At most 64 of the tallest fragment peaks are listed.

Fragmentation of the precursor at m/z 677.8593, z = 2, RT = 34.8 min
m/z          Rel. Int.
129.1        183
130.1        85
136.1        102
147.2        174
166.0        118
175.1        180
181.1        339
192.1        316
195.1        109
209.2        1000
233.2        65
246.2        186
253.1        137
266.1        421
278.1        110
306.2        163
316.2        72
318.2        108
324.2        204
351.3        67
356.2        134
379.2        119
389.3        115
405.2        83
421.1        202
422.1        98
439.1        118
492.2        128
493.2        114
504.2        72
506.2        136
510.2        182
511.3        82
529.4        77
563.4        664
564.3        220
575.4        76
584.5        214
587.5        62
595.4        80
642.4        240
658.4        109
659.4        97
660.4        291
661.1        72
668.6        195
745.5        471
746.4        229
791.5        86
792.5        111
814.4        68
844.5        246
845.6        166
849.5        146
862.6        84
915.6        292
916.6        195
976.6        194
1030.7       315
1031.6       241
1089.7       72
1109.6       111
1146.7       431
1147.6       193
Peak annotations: 209.2 b2; 563.4 y5; 1146.7 y11; 266.1 b3; 181.1 a2; 660.4 b7-NH3 or y6-H2O; 844.5 y8-H2O; 642.4 y12++; 976.6 y9; 1147.6 y11 iso1; 246.2 y2; 129.1 y1-H2O; 147.2 y1; 845.6 y8-H2O iso1; 849.5 b9; 506.2 y4; 379.2 b4; 1109.6 b11; 792.5 b8; 136.1 immonium Y; 791.5 y7; 862.6 y8; 1089.7 y10; 351.3 a4
Peptide: AHGINAIDGPYVK
Conf.: 99%
Mods: none
Molecular formula: C61H95N17O18
Calculated mass: 1353.7041 Da
Explained intensity: 49%
Bonds covered: 10 of 12

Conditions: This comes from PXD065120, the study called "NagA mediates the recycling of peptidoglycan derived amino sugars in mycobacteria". Sample organism: Mycolicibacterium smegmatis. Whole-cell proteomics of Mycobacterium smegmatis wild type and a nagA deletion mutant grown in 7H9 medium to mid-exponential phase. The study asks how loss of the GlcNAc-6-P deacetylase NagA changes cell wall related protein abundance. Conditions of this sample: material: whole cells; medium: Middlebrook 7H9; time: mid-exponential phase (OD600 0.8); genotype: nagA deletion mutant. The protein sample was treated with trypsin for digestion. Mass spectrometer: Orbitrap Fusion. Fragment tolerance: 0.5 m/z.